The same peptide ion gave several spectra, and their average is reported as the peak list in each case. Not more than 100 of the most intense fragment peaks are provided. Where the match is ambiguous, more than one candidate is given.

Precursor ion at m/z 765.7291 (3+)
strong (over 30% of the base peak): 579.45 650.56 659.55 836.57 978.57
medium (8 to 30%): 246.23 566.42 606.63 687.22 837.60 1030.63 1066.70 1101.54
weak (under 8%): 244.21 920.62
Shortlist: {"VLTHVHDLDEASAASAVVFASR": "60%", "none of these": "40%"}
Matched peaks: 244.21 is y2-H2O | 579.45 is y5 | 650.56 is b12-H2O^2 | 659.55 is b12^2 | 836.57 is y8 | 837.60 is y8+i | 978.57 is y10 | 1030.63 is b9

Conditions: The biological material was derived from Zea mays. Frag. method: HCD. Expect fragment mass errors of up to 0.5 m/z.